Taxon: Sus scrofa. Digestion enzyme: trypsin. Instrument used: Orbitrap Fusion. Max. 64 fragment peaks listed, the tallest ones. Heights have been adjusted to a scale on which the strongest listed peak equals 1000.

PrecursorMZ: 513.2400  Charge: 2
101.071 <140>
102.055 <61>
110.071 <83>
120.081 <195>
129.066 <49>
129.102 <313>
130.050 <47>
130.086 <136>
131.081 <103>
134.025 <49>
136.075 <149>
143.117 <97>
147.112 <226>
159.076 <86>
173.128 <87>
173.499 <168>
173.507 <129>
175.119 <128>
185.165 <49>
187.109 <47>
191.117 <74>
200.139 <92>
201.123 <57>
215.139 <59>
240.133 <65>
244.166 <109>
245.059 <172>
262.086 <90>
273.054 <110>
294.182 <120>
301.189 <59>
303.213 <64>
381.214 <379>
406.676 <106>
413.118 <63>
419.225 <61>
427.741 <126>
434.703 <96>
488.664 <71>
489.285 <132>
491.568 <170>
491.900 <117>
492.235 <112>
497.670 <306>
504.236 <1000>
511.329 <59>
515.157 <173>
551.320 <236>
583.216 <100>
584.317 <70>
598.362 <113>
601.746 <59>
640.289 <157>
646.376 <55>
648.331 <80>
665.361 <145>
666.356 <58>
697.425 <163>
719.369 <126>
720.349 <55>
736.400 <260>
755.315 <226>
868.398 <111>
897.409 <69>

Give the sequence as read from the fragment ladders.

The 2+ precursor ion, m/z 513.2400, has neutral mass 1024.465 Da.

y series, C-terminal end first, starting from the mass of water plus a proton (19.018):
y1 147.112: +128.094 = K
y2 294.182: +147.070 = F
y3 381.214: +87.032 = S
y5 551.320: +170.106 = a mass that would fit A + V, or G + L/I
y6 665.361: +114.041 = N
y7 736.400: +71.039 = A
y8 897.409: +161.009 = C(+58.01)
Last y -> MH+ (whole peptide): 128.06 = Q

Partial sequence: QC(cm)AN<170.106>SFK.

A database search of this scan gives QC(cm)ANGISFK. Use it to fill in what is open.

The gap of 170.106 is GI, calculated 170.106.
Calculated mass 1024.465 Da; observed 1024.465 Da.

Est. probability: 99%
Interpreted peaks: precursor-H2O++ (504.236), y3 (381.214), y1-H2O (129.102), y7 (736.400), y5 (551.320), y1 (147.112), immonium F (120.081), b5-NH3 (515.157), y6 (665.361), a1 (101.071), y1-NH3 (130.086), y7-NH3 (719.369), y2 (294.182), b2-NH3 (273.054), a2 (262.086), int(IS-CO) (173.128), y6-NH3 (648.331), y8 (897.409), int(IS) (201.123)